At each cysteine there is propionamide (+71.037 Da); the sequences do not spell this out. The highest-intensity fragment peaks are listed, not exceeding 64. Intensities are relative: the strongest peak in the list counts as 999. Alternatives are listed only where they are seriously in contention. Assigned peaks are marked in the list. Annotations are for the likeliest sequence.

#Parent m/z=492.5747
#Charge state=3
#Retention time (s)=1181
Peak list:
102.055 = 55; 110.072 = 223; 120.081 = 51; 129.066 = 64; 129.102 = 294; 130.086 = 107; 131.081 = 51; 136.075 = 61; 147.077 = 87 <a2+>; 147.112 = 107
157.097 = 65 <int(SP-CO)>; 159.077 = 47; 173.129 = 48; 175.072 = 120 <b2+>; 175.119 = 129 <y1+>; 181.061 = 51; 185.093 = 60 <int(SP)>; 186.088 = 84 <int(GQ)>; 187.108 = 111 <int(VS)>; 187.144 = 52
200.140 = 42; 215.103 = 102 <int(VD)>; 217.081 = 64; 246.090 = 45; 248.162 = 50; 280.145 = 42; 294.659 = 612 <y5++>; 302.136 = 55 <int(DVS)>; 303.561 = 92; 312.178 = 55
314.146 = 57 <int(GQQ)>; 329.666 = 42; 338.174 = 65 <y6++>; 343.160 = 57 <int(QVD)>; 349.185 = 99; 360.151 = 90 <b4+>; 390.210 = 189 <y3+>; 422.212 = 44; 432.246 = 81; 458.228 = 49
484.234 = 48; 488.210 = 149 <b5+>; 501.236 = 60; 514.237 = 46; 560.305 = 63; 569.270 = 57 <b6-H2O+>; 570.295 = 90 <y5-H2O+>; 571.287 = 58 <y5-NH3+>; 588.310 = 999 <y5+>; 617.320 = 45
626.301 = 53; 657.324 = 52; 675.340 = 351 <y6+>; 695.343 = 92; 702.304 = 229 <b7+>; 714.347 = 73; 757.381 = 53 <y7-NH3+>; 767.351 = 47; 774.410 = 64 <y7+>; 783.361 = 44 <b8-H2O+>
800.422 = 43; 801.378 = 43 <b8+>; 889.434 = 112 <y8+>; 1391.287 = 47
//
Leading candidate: SSGQQVDVSPTSQR [99%]
Modifications: none
Molecular formula: C58H98N20O25
Intensity explained: 62%
Bond coverage: 9 of 13
Organism: Bos taurus
Neutral mass: 1474.702 Da
Cleavage: one end was not made by the enzyme

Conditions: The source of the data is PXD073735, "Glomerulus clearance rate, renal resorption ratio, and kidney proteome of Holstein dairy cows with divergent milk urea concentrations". The sample was prepared from Bos taurus. Conditions of this sample: strain: German Holstein; material: kidney cortex and medulla; medium: total mixed ration, 15% crude protein. The proteins were cleaved with trypsin. Instrument for these spectra: Q Exactive HF.